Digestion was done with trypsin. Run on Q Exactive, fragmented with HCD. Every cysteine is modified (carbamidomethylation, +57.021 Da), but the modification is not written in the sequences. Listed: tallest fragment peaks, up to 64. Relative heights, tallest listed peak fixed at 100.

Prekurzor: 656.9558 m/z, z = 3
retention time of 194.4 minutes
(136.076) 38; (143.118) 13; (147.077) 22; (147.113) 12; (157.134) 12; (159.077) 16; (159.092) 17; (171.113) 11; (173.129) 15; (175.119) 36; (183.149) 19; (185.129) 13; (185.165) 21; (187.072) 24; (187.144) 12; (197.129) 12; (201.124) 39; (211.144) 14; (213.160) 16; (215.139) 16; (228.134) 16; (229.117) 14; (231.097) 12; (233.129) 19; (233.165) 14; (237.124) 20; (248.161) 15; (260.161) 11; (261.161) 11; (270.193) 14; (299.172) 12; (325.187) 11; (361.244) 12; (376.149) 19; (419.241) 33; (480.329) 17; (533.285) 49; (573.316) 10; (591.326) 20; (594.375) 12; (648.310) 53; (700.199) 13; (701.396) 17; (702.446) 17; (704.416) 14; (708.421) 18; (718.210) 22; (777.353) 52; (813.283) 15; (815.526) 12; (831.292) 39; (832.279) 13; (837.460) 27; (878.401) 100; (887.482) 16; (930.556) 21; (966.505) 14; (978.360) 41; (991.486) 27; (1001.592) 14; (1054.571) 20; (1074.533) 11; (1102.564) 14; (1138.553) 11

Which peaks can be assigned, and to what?
  175.119 y_1 +R
  419.241 y_3 +PF
  533.285 y_4 +N
  648.310 y_5 +D
  777.353 y_6 +E
  878.401 y_7 +T
  991.486 y_8 +L
  1138.553 y_9 +F
  718.210 b_5
  831.292 b_6 +L
  978.360 b_7 +F
  700.199 b_5-H2O
  813.283 b_6-H2O

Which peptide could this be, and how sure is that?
{"ECHCMLFLTEDNPFR": "firm"}

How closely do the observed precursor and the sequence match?
theoretical_mz=656.9516; error=+6.5 ppm.

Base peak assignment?
m/z 878.401 is labelled y_7, which refers to the last 7 residues (TEDNPFR), charge 1+.

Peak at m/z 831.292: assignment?
The m/z 831.292 peak is b_6, meaning the first 6 residues (ECHCML), charge 1+.

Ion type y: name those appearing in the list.
y1, y3, y4, y5, y6, y7, y8 and y9.